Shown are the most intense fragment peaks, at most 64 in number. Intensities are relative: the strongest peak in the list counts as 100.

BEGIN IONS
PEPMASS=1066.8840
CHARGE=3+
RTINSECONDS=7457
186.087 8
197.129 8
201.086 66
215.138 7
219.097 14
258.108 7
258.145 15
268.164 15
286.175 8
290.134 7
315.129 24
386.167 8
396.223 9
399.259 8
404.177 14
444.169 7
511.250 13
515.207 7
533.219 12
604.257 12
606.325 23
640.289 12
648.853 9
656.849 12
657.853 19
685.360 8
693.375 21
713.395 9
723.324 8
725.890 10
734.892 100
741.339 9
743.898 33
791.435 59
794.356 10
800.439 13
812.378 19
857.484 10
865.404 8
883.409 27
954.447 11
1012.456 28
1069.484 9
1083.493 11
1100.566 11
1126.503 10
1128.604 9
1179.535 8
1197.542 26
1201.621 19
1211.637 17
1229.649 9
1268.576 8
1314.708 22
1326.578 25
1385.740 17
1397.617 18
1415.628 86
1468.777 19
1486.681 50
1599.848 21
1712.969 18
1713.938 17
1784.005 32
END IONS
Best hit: GVTPVIDRDFTIATIIAPAGGIDETAAEGGAEA (high, 90%)
Modified residues: none | Elemental formula: C139H224N36O50 | Calculated mass: 3197.6092 Da | Error: +6.6 ppm | Intensity explained: 64% | Backbone bonds with an ion: 14 of 32 | Taxon: Rhizobium johnstonii
Matched peaks: 186.087 -> AGG internal, 197.129 -> PV internal, 201.086 -> y2-18, 215.138 -> TI internal, 219.097 -> y2, 258.108 -> AEG internal, 258.145 -> b3, 268.164 -> TIA-18 internal, 286.175 -> TIA internal, 290.134 -> y3, 315.129 -> AEGG internal, 386.167 -> y5-18, 396.223 -> PAGGI internal, 399.259 -> IATI internal, 404.177 -> y5, 511.250 -> PAGGID internal, 515.207 -> y6-18, 533.219 -> y6, 604.257 -> y7, 648.853 -> b12-18^2, 657.853 -> b12^2, 693.375 -> b13^2, 734.892 -> b14-18^2, 743.898 -> b14^2, 791.435 -> b15-18^2, 800.439 -> b15^2, 1100.566 -> b10, 1201.621 -> b11, 1314.708 -> b12, 1385.740 -> b13, 1397.617 -> y16-18, 1415.628 -> y16, 1468.777 -> b14-18, 1712.969 -> b16, 1784.005 -> b17

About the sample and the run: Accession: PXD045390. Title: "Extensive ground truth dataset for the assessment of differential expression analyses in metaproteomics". The protease used was trypsin. Setup: Orbitrap Exploris 480, HCD.